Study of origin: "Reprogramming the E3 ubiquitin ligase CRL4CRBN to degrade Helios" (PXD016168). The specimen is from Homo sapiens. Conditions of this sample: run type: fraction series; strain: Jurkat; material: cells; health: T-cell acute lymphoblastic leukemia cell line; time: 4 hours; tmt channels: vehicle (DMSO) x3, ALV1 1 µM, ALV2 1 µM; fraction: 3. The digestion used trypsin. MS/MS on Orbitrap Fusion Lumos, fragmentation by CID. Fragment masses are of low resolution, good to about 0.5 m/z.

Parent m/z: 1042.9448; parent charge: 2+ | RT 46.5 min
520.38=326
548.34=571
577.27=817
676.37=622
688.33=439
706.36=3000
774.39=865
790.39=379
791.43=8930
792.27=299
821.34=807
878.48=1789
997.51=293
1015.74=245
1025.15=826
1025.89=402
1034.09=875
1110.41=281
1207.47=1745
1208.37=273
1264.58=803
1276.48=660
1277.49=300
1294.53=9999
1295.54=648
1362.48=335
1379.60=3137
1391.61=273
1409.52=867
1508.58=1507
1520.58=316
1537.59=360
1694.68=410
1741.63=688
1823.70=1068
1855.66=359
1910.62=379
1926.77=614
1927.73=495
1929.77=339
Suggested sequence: [+229.1629]-NGFQDSPC[+57.0215]EDEWESR
Assignment confidence: almost certain
PTMs: a TMT 6/10/11-plex tag on the N-terminus and carbamidomethylation on C8; Elemental formula: C84[13C]4H126N23[15N]O33S; Precursor error: +0.3 ppm; Protein's organism: Homo sapiens; Precursor neutral mass: 2083.875 Da; Order not shown by the fragments: G2-F3, C8-E9
Ions assigned: a3 = 520.38, b3 = 548.34, y4 = 577.27, b4 = 676.37, y5-H2O = 688.33, y5 = 706.36, b5-NH3 = 774.39, b5 = 791.43, b5 isotope = 792.27, y6 = 821.34, b6 = 878.48, parent-H2O++ = 1034.09, y8 = 1110.41, y9 = 1207.47, y9 isotope = 1208.37, b9 = 1264.58, y10-H2O = 1276.48, y10 = 1294.53, y10 isotope = 1295.54, b10-NH3 = 1362.48, b10 = 1379.60, y11-H2O = 1391.61, y11 = 1409.52, b11 = 1508.58, y12-NH3 = 1520.58, y12 = 1537.59, b12 = 1694.68, y14 = 1741.63, b13 = 1823.70, b14 = 1910.62